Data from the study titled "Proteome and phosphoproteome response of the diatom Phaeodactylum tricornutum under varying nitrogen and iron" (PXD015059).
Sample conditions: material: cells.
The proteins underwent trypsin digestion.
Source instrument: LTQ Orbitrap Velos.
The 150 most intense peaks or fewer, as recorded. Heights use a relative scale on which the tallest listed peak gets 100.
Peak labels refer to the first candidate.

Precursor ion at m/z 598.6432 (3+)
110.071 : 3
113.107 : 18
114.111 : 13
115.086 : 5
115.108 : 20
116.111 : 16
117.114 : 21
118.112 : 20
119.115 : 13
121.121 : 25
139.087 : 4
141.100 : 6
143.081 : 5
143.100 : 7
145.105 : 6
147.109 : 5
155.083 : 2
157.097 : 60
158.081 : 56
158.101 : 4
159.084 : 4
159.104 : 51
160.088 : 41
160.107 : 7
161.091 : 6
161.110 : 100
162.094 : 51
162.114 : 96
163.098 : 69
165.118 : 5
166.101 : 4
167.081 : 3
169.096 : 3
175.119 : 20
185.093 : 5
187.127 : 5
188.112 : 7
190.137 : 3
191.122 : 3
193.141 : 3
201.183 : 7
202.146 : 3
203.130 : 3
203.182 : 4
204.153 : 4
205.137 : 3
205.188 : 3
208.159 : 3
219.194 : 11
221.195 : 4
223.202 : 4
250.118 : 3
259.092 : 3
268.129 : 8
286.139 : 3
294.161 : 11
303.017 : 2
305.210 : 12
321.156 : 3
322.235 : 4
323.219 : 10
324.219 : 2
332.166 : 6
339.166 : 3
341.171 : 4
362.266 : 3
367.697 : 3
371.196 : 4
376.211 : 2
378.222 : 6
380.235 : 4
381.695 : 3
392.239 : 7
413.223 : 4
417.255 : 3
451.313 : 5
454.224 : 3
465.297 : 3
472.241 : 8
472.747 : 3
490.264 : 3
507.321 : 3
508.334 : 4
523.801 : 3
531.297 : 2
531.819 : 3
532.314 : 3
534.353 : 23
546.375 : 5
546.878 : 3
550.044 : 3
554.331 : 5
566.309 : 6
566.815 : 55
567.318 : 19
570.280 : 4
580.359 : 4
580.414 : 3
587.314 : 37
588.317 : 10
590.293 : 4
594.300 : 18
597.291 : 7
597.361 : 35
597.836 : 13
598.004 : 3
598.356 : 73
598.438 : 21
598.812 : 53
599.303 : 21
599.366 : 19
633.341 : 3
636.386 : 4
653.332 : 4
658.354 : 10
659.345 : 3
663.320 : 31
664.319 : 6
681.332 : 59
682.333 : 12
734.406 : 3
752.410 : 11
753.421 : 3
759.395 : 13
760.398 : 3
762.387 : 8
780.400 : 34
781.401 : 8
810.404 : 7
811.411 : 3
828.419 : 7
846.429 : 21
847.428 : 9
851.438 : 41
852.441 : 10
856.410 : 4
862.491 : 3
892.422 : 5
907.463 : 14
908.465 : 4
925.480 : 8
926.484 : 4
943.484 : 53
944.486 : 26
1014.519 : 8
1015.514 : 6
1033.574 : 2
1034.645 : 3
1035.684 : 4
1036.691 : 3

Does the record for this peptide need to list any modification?
The answer is yes: an iTRAQ 8-plex tag on the N-terminus.

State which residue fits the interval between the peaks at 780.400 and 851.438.
A residue mass of 71.037, that of alanine (A), matches the observed gap of 71.038.

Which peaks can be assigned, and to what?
[(175.119, "y(1)+"), (490.264, "y(4)+"), (587.314, "y(5)+"), (294.161, "y(5)++"), (658.354, "y(6)+"), (759.395, "y(7)+"), (846.429, "y(8)+"), (943.484, "y(9)+"), (472.241, "y(9)++"), (1014.519, "y(10)+"), (392.239, "b(1)+"), (594.300, "b(3)+"), (681.332, "b(4)+"), (780.400, "b(5)+"), (851.438, "b(6)+"), (570.280, "y(5)-NH3+"), (371.196, "y(7)-H2O++"), (828.419, "y(8)-H2O+"), (925.480, "y(9)-H2O+"), (663.320, "b(4)-H2O+"), (762.387, "b(5)-H2O+"), (566.309, "a(3)+"), (752.410, "a(5)+"), (268.129, "internal-PST-H2O"), (286.139, "internal-PST"), (305.210, "intact tag"), (113.107, "tag reporter"), (114.111, "tag reporter"), (115.108, "tag reporter"), (116.111, "tag reporter"), (117.114, "tag reporter"), (118.112, "tag reporter"), (119.115, "tag reporter"), (121.121, "tag reporter"), (472.747, "y(9)++ 13C"), (588.317, "y(5)+ 13C"), (664.319, "b(4)-H2O+ 13C"), (682.333, "b(4)+ 13C"), (760.398, "y(7)+ 13C"), (781.401, "b(5)+ 13C"), (847.428, "y(8)+ 13C"), (852.441, "b(6)+ 13C"), (926.484, "y(9)-H2O+ 13C"), (944.486, "y(9)+ 13C"), (1015.514, "y(10)+ 13C")]

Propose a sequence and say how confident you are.
#1 [iTRAQ8plex]-SSDSVAPSTAPTVDR | almost certain, 99%